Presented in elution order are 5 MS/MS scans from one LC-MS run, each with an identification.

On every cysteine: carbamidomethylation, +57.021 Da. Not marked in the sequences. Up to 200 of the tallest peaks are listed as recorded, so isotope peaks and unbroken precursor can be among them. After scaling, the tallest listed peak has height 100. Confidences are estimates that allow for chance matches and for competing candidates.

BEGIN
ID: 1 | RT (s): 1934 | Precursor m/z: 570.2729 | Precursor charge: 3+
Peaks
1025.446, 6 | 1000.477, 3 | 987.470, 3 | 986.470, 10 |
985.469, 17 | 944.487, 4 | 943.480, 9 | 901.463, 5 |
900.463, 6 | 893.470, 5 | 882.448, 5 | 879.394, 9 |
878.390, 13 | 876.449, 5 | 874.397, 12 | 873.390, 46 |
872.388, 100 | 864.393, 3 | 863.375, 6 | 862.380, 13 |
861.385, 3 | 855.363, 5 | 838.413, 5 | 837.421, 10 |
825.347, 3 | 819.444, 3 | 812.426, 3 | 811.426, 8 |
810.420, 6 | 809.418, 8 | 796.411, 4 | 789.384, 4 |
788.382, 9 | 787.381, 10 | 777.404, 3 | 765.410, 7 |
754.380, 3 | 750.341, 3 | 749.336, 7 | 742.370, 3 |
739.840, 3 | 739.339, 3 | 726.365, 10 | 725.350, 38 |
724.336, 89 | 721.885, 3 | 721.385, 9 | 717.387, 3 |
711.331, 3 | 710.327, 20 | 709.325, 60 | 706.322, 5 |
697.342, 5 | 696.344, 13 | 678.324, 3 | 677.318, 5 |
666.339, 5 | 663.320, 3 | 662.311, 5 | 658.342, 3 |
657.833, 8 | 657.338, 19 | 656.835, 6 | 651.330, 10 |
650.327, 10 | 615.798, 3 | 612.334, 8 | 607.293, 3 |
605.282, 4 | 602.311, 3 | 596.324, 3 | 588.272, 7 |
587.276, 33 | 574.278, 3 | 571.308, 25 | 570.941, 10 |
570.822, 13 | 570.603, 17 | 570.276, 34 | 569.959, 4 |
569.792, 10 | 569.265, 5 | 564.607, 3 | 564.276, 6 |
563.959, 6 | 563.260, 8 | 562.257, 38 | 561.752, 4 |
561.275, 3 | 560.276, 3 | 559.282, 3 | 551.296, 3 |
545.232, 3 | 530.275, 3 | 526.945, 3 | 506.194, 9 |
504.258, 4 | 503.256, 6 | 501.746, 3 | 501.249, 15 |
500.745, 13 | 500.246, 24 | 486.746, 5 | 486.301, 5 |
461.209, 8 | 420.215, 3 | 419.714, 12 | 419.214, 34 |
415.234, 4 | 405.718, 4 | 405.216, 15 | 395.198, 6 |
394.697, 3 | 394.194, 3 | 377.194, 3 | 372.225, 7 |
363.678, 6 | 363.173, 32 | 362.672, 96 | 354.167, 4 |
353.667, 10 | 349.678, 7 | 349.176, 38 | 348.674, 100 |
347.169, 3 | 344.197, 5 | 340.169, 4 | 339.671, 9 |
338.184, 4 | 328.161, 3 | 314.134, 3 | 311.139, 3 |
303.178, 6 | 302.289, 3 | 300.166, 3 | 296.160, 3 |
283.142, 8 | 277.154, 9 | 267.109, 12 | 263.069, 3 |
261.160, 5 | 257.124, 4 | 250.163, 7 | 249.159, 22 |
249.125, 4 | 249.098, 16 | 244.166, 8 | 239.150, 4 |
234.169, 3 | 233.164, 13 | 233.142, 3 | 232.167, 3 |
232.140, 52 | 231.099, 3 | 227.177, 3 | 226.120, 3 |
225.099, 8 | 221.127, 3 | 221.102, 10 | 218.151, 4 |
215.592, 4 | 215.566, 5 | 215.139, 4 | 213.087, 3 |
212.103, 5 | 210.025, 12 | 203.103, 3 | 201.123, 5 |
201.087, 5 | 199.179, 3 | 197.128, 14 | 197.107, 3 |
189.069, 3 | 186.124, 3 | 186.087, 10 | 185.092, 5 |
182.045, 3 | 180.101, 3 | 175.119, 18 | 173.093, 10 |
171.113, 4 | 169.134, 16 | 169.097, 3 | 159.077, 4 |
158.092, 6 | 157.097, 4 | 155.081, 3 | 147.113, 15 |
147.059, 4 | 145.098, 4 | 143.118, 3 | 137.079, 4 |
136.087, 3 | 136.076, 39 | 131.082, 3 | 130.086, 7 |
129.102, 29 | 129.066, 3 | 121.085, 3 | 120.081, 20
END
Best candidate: VREDSHIYFTNDGR, probability 0.99
Theoretical neutral mass: 1707.7965 Da | Neutral mass: 1707.797 Da
Peak assignments: 175.119 is y1, 232.140 is y2, 347.169 is y3, 461.209 is y4, 562.257 is y5, 709.325 is y6, 872.388 is y7, 985.469 is y8, 605.282 is y10(2+), 500.246 is b4, 587.276 is b5, 724.336 is b6, 362.672 is b6(2+), 837.421 is b7, 419.214 is b7(2+), 1000.477 is b8, 574.278 is b9(2+), 739.339 is b12(2+), 158.092 is y1-17, 545.232 is y5-17, 855.363 is y7-17, 239.150 is b2-17, 120.081 is b2-17(2+), 706.322 is b6-18, 353.667 is b6-18(2+), 615.798 is b10-18(2+), 559.282 is a5, 696.344 is a6, 225.099 is internal SH, 249.159 is internal IY-28, 277.154 is internal IY, 283.142 is internal YF-28, 311.139 is internal YF, 338.184 is internal SHI, 501.249 is internal SHIY, 136.076 is immonium Y, 137.079 is immonium Y 13C, 233.142 is y2 13C, 250.163 is internal IY-28 13C, 354.167 is b6-18(2+) 13C, 363.173 is b6(2+) 13C, 363.678 is b6(2+) 13C2, 419.714 is b7(2+) 13C, 420.215 is b7(2+) 13C2, 563.260 is y5 13C, 697.342 is a6 13C, 710.327 is y6 13C, 711.331 is y6 13C2, 739.840 is b12(2+) 13C, 873.390 is y7 13C, 874.397 is y7 13C2, 986.470 is y8 13C, 987.470 is y8 13C2
Likely interfering peptide: EHKPDTVIHFAEQR (3+, m/z 569.63): 267.109 is b2, 303.178 is y2, 503.256 is y4, 650.327 is y5, 787.381 is y6, 900.463 is y7

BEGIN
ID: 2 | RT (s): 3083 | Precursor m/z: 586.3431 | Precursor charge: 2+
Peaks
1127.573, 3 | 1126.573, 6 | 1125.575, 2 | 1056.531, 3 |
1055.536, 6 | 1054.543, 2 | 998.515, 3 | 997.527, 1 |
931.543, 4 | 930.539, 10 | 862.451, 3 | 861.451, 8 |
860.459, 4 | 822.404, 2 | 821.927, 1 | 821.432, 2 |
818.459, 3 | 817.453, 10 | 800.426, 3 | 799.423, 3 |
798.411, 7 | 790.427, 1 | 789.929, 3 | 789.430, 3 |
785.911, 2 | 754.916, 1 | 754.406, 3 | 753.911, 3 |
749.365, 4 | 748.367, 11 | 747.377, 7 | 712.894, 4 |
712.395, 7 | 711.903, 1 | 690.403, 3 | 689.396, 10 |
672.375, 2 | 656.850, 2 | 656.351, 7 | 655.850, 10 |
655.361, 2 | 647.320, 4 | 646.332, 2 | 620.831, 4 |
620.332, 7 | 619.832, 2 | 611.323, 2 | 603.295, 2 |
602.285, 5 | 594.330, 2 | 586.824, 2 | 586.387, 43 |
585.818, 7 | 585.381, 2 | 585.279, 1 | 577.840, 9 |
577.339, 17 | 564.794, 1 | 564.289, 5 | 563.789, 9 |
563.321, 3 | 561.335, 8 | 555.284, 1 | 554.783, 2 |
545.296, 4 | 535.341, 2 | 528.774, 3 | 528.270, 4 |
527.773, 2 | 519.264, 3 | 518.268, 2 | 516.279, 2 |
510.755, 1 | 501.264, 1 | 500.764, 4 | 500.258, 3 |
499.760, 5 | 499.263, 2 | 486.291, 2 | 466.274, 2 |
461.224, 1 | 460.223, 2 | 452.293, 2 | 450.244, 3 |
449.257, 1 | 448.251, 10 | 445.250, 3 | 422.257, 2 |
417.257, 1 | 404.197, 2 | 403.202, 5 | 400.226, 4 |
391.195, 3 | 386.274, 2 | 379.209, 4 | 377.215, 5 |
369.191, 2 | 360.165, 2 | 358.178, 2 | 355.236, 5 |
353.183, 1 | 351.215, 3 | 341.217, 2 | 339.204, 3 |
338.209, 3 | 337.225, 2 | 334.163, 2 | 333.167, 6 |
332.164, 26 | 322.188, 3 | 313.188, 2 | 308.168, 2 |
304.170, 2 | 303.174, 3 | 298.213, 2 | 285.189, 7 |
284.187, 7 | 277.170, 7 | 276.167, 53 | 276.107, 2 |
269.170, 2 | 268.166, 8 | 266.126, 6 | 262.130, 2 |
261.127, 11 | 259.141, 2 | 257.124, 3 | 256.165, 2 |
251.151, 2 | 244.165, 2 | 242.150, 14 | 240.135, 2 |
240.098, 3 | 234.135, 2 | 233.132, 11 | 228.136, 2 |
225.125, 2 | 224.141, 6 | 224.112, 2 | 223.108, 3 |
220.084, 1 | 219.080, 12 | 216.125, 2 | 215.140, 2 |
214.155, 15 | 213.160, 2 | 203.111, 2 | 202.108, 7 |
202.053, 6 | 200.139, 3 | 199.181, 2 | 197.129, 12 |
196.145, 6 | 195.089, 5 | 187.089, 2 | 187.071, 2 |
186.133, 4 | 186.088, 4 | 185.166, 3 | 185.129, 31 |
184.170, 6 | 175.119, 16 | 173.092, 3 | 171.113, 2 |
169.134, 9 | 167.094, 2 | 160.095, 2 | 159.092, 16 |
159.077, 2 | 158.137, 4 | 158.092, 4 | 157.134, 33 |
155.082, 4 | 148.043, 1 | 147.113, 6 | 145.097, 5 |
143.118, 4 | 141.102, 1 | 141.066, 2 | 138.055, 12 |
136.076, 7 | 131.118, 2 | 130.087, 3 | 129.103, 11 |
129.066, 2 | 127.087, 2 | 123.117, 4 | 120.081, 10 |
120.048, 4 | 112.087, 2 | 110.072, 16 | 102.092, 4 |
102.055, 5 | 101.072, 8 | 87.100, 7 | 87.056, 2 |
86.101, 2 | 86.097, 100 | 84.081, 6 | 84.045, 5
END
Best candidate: QLLQQLATTR, probability 0.99
Theoretical neutral mass: 1170.6721 Da | Neutral mass: 1170.672 Da
Peak assignments: 175.119 is y1, 276.167 is y2, 377.215 is y3, 448.251 is y4, 561.335 is y5, 689.396 is y6, 817.453 is y7, 930.539 is y8, 242.150 is b2, 355.236 is b3, 158.092 is y1-17, 259.141 is y2-17, 672.375 is y6-17, 800.426 is y7-17, 400.226 is y7-18(2+), 224.141 is b2-18, 225.125 is b2-17, 337.225 is b3-18, 338.209 is b3-17, 594.330 is b5-17, 101.072 is a1, 214.155 is a2, 577.339 is p-18(2+), 313.188 is internal QLA, 84.045 is immonium Q-17, 86.097 is immonium L/I, 112.087 is immonium R-17, 87.100 is immonium L/I 13C, 277.170 is y2 13C, 449.257 is y4 13C, 577.840 is p-18(2+) 13C, 690.403 is y6 13C, 818.459 is y7 13C, 931.543 is y8 13C
Likely interfering peptide: IAM(ox)LAIAGHLTQQNTR (3+, m/z 585.32): 185.129 is b2, 332.164 is b3, 445.250 is b4, 518.268 is y4, 646.332 is y5, 747.377 is y6, 860.459 is y7, 1054.543 is y9, 1125.575 is y10

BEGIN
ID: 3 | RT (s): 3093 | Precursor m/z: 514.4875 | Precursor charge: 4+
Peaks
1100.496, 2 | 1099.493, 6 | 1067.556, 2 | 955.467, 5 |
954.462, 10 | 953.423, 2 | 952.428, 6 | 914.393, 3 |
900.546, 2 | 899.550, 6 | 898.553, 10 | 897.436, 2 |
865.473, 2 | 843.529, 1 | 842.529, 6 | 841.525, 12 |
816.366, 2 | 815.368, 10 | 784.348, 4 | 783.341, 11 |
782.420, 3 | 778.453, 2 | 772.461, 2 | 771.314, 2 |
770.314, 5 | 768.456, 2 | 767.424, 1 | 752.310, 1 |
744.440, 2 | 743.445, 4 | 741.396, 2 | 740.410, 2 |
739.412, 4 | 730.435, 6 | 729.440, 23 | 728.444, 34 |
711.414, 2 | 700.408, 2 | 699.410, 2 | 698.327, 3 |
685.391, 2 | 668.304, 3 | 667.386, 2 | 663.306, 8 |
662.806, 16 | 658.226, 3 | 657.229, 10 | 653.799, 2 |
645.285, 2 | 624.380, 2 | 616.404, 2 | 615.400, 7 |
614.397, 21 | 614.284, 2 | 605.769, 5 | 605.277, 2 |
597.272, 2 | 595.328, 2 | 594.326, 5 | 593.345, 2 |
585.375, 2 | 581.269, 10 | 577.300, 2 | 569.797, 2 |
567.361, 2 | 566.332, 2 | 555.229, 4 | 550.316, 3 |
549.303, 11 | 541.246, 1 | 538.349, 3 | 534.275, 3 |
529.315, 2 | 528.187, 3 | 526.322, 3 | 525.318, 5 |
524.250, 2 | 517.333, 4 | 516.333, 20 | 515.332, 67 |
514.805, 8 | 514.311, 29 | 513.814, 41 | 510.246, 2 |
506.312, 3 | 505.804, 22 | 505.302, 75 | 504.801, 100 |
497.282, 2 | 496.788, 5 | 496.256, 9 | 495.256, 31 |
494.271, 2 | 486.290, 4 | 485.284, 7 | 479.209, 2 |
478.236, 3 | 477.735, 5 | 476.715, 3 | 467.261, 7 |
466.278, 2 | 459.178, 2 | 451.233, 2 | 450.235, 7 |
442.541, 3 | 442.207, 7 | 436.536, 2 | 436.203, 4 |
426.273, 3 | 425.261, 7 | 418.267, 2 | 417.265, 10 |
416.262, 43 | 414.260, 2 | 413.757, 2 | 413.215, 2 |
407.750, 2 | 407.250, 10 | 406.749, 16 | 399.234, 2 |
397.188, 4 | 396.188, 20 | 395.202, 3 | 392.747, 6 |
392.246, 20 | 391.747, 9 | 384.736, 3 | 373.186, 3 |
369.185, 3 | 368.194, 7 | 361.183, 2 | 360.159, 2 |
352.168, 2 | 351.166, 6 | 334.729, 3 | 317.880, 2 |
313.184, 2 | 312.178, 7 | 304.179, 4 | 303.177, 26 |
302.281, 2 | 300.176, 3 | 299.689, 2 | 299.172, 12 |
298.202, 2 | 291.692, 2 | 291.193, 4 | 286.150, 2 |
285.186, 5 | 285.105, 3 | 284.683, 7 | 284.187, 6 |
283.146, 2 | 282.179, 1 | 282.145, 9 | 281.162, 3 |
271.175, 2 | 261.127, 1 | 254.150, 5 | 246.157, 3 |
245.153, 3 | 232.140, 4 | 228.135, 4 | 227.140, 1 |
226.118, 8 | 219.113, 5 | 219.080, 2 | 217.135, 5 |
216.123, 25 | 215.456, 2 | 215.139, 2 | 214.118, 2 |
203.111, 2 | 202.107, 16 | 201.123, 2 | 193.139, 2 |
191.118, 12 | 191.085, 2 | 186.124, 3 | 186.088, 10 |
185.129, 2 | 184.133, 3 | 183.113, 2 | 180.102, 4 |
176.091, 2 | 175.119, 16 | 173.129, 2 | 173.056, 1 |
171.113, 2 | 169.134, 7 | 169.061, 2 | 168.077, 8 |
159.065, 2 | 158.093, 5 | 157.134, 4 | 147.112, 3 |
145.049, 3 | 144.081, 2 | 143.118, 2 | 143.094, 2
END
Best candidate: M(ox)HQDELM(ox)ALGDDELIHR, probability 0.90
Theoretical neutral mass: 2053.9197 Da | Neutral mass: 2053.921 Da
Peak assignments: 175.119 is y1, 312.178 is y2, 425.261 is y3, 538.349 is y4, 667.386 is y5, 782.420 is y6, 897.436 is y7, 954.462 is y8, 477.735 is y8(2+), 1067.556 is y9, 534.275 is y9(2+), 569.797 is y10(2+), 285.105 is b2, 528.187 is b4, 657.229 is b5, 770.314 is b6, 459.178 is b7(2+), 158.093 is y1-17, 407.250 is y3-18, 752.310 is b6-18, 313.184 is y2 13C, 478.236 is y8(2+) 13C, 658.226 is b5 13C, 771.314 is b6 13C, 955.467 is y8 13C
Likely interfering peptide: FAPQFHSFGYEGR (3+, m/z 514.91): 219.113 is b2, 232.140 is y2, 361.183 is y3, 524.250 is y4, 581.269 is y5, 815.368 is y7, 952.428 is y8, 1099.493 is y9

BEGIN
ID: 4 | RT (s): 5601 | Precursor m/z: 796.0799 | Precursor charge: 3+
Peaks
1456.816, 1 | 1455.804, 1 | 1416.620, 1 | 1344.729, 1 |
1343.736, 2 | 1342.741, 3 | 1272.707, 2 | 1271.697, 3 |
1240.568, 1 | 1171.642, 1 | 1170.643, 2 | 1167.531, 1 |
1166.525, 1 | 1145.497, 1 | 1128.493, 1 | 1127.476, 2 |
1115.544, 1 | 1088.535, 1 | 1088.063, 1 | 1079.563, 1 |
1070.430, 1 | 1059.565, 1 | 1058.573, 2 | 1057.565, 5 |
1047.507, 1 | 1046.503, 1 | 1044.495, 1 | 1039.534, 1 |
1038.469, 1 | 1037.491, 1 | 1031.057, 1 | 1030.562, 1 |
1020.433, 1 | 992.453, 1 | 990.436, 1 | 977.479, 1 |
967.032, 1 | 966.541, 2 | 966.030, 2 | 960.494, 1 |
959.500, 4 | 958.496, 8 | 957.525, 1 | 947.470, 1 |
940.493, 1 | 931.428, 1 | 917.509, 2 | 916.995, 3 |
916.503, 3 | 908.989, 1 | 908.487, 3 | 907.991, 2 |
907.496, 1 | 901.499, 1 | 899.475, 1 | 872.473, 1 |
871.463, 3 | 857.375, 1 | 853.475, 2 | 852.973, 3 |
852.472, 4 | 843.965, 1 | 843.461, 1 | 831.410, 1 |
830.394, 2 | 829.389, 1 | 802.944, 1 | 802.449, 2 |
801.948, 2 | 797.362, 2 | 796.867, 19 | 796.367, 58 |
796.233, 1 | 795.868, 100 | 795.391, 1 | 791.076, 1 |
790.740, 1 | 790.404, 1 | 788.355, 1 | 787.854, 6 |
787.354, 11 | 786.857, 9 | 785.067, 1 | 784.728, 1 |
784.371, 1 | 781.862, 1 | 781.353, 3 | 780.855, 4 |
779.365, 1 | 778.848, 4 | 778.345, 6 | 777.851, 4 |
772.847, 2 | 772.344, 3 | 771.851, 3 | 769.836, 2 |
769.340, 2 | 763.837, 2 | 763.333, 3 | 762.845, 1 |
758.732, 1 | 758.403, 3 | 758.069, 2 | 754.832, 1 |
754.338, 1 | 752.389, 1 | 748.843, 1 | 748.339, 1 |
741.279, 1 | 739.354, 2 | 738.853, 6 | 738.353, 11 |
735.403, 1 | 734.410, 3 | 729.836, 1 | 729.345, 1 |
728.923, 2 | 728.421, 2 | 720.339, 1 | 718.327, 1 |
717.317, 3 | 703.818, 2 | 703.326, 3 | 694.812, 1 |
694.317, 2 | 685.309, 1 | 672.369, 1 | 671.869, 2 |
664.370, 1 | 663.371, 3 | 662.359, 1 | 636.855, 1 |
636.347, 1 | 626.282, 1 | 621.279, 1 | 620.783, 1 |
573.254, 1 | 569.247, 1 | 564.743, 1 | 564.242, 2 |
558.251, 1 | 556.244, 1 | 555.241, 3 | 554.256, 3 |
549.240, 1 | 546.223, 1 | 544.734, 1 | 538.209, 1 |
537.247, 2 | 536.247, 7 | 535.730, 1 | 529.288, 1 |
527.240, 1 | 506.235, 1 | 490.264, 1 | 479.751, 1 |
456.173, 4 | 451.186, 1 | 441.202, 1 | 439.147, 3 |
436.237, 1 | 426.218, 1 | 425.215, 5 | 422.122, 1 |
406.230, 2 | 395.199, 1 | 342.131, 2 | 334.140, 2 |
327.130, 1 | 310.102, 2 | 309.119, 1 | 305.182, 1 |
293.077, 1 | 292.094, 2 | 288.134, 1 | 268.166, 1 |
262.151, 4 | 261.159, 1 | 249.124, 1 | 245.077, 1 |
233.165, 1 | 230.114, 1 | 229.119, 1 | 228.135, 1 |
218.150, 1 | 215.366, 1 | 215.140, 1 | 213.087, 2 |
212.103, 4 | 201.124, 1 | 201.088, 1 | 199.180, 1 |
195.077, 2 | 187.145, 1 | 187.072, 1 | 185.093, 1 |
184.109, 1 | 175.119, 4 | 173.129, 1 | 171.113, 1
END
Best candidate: NPDEVQTFLATLVSHAGTVTSAK, probability 0.99
Theoretical neutral mass: 2385.2176 Da | Neutral mass: 2385.218 Da
Peak assignments: 218.150 is y2, 305.182 is y3, 406.230 is y4, 663.371 is y7, 734.410 is y8, 871.463 is y9, 436.237 is y9(2+), 958.496 is y10, 479.751 is y10(2+), 1057.565 is y11, 529.288 is y11(2+), 1170.643 is y12, 1271.697 is y13, 636.347 is y13(2+), 1342.741 is y14, 671.869 is y14(2+), 1455.804 is y15, 728.421 is y15(2+), 801.948 is y16(2+), 852.472 is y17(2+), 916.503 is y18(2+), 966.030 is y19(2+), 1030.562 is y20(2+), 1088.063 is y21(2+), 758.069 is y22(3+), 212.103 is b2, 327.130 is b3, 456.173 is b4, 555.241 is b5, 1044.495 is b9, 1115.544 is b10, 201.124 is y2-17, 940.493 is y10-18, 843.461 is y17-18(2+), 907.496 is y18-18(2+), 907.991 is y18-17(2+), 957.525 is y19-17(2+), 1079.563 is y21-17(2+), 195.077 is b2-17, 309.119 is b3-18, 310.102 is b3-17, 439.147 is b4-17, 538.209 is b5-17, 184.109 is a2, 790.404 is p-17(3+), 230.114 is internal AGT, 342.131 is internal PDE, 441.202 is internal PDEV, 490.264 is internal QTFL, 556.244 is b5 13C, 664.370 is y7 13C, 672.369 is y14(2+) 13C, 728.923 is y15(2+) 13C, 758.403 is y22(3+) 13C, 758.732 is y22(3+) 13C2, 790.740 is p-17(3+) 13C, 791.076 is p-17(3+) 13C2, 802.449 is y16(2+) 13C, 802.944 is y16(2+) 13C2, 843.965 is y17-18(2+) 13C, 852.973 is y17(2+) 13C, 853.475 is y17(2+) 13C2, 872.473 is y9 13C, 908.487 is y18-17(2+) 13C, 908.989 is y18-17(2+) 13C2, 959.500 is y10 13C, 1031.057 is y20(2+) 13C, 1058.573 is y11 13C, 1171.642 is y12 13C, 1272.707 is y13 13C, 1343.736 is y14 13C, 1344.729 is y14 13C2, 1456.816 is y15 13C

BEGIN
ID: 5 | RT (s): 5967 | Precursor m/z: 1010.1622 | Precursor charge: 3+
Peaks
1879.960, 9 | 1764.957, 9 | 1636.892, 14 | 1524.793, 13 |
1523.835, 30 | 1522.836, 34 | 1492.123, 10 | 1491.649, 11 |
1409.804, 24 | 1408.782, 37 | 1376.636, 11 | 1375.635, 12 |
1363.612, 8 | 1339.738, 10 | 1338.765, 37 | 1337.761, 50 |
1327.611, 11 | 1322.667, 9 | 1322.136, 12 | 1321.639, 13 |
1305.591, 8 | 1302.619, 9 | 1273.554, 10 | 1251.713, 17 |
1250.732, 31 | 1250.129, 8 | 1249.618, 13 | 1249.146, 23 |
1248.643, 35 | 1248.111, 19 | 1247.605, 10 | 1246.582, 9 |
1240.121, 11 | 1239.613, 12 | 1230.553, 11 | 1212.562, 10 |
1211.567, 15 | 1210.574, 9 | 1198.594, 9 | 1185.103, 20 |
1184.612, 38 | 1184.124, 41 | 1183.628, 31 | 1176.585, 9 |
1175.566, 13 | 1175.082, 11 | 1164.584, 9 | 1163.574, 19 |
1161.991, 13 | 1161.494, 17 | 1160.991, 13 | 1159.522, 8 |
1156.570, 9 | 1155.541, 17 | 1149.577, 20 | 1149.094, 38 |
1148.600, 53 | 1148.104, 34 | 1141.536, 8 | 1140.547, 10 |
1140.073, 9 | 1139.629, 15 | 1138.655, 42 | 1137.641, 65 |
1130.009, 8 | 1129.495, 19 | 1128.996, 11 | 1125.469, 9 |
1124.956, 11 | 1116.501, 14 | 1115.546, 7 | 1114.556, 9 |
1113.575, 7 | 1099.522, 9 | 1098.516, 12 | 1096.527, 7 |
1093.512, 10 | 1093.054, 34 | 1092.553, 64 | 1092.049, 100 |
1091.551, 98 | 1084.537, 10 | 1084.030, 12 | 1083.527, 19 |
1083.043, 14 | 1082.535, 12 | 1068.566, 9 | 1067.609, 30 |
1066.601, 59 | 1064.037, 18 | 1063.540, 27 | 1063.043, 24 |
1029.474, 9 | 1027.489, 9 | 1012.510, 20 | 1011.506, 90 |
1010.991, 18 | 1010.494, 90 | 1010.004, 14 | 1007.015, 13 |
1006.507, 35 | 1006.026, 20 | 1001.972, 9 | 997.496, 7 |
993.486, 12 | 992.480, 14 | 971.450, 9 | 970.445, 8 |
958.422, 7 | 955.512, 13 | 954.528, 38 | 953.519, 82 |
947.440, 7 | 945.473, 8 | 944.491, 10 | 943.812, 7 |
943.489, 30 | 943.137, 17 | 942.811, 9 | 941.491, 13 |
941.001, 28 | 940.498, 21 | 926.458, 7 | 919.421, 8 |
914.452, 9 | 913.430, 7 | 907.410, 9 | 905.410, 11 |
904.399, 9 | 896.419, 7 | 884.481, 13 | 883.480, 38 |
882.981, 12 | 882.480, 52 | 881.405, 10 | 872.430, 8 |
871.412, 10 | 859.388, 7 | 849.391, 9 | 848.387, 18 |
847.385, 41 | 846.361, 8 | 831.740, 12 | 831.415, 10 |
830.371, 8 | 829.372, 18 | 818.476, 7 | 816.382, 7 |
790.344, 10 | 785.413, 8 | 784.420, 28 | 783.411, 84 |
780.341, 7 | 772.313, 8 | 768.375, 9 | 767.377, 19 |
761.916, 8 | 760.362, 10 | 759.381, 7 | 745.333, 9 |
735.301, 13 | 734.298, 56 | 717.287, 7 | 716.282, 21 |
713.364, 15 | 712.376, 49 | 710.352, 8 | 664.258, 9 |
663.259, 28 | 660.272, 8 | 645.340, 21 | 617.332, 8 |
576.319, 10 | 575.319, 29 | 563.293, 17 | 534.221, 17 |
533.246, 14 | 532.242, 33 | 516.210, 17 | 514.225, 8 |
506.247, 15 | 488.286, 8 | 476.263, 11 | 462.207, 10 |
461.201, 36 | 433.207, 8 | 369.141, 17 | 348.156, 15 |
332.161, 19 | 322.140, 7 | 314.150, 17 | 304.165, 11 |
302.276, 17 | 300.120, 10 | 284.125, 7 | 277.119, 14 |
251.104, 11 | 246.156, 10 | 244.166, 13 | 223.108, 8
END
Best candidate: SDPSFEALGNMDELNASLALAVAHSELAR, probability 0.99
Theoretical neutral mass: 3027.4608 Da | Neutral mass: 3027.465 Da
Peak assignments: 246.156 is y2, 488.286 is y4, 575.319 is y5, 712.376 is y6, 783.411 is y7, 882.480 is y8, 953.519 is y9, 1066.601 is y10, 1137.641 is y11, 1250.732 is y12, 1337.761 is y13, 1408.782 is y14, 1522.836 is y15, 761.916 is y15(2+), 818.476 is y16(2+), 1764.957 is y17, 940.498 is y18(2+), 1006.026 is y19(2+), 1063.043 is y20(2+), 1091.551 is y21(2+), 1148.104 is y22(2+), 1183.628 is y23(2+), 942.811 is y27(3+), 300.120 is b3, 534.221 is b5, 663.259 is b6, 734.298 is b7, 847.385 is b8, 904.399 is b9, 997.496 is y19-17(2+), 1082.535 is y21-18(2+), 1175.082 is y23-17(2+), 1239.613 is y24-17(2+), 369.141 is b4-18, 516.210 is b5-18, 716.282 is b7-18, 829.372 is b8-18, 277.119 is internal FE, 314.150 is internal PSF-18, 332.161 is internal PSF, 348.156 is internal FEA, 461.201 is internal PSFE, 532.242 is internal PSFEA, 462.207 is internal PSFE 13C, 533.246 is internal PSFEA 13C, 576.319 is y5 13C, 664.258 is b6 13C, 717.287 is b7-18 13C, 735.301 is b7 13C, 784.420 is y7 13C, 830.371 is b8-18 13C, 848.387 is b8 13C, 849.391 is b8 13C2, 883.480 is y8 13C, 884.481 is y8 13C2, 941.001 is y18(2+) 13C, 943.137 is y27(3+) 13C, 954.528 is y9 13C, 1063.540 is y20(2+) 13C, 1064.037 is y20(2+) 13C2, 1067.609 is y10 13C, 1083.043 is y21-18(2+) 13C, 1092.049 is y21(2+) 13C, 1092.553 is y21(2+) 13C2, 1093.054 is y21(2+) 13C3, 1138.655 is y11 13C, 1148.600 is y22(2+) 13C, 1149.094 is y22(2+) 13C2, 1184.124 is y23(2+) 13C, 1240.121 is y24-17(2+) 13C, 1338.765 is y13 13C, 1523.835 is y15 13C

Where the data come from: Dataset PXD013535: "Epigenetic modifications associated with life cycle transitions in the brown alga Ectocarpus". Material from Ectocarpus siliculosus was analysed. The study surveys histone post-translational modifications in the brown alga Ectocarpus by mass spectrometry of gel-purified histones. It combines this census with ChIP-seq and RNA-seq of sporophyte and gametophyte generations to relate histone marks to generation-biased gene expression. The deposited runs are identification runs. Conditions of this sample: strain: Ec32; material: histones from isolated nuclei; extract: acid-extracted histones, SDS-PAGE gel band, protease digest. For digestion, trypsin was used. Run on Q Exactive HF-X, fragmented with HCD.